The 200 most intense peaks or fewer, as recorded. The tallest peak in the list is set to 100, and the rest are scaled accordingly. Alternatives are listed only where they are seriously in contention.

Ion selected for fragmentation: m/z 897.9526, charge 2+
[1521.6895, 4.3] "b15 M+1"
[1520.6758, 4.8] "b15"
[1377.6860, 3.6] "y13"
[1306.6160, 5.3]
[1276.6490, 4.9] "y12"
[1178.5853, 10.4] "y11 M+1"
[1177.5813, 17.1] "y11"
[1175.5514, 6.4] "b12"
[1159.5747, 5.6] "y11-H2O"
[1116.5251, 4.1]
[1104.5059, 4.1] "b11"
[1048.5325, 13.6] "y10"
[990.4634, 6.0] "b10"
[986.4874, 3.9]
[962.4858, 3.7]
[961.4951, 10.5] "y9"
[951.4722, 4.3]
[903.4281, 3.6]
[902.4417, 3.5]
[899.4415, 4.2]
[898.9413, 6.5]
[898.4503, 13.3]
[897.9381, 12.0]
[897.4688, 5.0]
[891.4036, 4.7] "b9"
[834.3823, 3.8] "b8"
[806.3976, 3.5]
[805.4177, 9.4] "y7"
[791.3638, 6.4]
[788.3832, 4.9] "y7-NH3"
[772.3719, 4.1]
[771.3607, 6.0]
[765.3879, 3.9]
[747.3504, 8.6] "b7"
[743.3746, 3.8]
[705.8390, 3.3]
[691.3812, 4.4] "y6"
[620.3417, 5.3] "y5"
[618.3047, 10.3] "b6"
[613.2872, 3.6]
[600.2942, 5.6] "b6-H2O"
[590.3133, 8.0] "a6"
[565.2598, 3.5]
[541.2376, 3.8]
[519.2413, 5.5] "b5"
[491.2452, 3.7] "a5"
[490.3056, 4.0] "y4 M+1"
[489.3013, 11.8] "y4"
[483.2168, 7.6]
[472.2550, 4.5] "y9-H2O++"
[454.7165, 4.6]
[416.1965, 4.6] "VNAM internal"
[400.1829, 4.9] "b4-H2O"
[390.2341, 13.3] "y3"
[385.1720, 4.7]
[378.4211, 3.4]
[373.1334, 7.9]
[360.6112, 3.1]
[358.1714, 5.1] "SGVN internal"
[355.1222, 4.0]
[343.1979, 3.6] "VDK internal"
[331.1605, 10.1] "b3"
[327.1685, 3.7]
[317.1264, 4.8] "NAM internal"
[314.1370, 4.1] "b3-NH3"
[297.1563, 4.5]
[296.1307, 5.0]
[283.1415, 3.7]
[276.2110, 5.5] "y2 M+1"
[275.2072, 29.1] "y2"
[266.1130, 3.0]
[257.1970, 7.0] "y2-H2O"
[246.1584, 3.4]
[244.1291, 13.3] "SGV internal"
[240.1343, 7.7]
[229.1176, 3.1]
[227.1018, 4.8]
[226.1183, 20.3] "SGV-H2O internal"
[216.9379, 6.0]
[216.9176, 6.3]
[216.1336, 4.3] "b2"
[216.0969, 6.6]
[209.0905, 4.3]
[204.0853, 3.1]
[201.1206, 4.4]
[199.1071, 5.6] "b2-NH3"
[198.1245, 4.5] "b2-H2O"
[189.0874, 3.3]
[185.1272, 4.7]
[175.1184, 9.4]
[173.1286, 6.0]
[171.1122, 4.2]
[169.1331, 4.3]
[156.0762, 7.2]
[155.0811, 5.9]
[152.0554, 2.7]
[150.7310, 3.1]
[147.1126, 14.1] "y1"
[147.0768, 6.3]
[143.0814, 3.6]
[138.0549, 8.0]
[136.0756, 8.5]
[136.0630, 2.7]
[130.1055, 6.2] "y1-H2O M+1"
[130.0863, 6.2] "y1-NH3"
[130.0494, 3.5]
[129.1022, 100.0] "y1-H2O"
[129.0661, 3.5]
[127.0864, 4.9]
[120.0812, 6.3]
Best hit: KSDSTVESGVNAMVDKK
Probability: 99%
Next best: none close
Theoretical neutral mass: 1793.8829 Da | Precursor mass error: +4.3 ppm | Bonds covered: 15 of 16 | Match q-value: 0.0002 | Observed mass: 1793.891 Da | Residues the ladder does not order: K1-S2

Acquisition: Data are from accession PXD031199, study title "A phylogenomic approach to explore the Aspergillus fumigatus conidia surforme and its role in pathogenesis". Digest: trypsin. The experiment used Q Exactive HF as its mass spectrometer.